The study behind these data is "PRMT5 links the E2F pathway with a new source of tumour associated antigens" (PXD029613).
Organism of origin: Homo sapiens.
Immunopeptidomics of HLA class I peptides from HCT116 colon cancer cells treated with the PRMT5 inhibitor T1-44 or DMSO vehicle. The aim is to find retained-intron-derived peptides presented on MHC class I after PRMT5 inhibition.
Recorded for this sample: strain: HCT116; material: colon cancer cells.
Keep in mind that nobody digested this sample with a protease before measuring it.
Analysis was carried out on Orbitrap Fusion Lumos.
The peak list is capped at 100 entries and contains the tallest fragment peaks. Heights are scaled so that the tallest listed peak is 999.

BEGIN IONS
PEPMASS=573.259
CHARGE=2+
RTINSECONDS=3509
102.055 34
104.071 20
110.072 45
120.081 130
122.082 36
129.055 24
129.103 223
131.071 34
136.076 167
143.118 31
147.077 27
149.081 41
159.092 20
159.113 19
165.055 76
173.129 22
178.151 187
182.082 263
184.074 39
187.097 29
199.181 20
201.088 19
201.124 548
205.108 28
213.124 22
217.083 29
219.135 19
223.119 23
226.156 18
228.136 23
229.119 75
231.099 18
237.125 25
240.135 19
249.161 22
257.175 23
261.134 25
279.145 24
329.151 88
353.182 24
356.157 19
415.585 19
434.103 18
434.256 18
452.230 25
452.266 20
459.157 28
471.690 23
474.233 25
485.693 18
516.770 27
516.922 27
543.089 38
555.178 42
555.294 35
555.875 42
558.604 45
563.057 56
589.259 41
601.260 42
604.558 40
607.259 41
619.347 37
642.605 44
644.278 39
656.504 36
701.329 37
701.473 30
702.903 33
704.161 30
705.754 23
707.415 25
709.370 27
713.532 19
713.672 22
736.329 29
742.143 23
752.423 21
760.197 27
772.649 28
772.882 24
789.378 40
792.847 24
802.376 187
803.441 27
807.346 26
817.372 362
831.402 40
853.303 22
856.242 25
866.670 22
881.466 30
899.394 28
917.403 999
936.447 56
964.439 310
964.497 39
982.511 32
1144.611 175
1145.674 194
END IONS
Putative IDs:
  DIDTRSEFY (high)
Calculated mass: 1144.5037 Da | Intensity explained: 52% | From protein: Actin-related protein 2 (ACTR2, P61160) | Organism: Homo sapiens | Order taken from the database: D1-I2, R5-E7
Assignments: y7 = 917.403, a2 = 201.124, b7 = 817.372, b8 = 964.439, y1 = 182.082, y6 = 802.376, Y immonium = 136.076, F immonium = 120.081, y2 = 329.151, b2 = 229.119, a8 = 936.447, a7 = 789.378, y5 = 701.329, E immonium = 102.055, DT internal = 217.083, y7-H2O = 899.394, TRSE internal = 474.233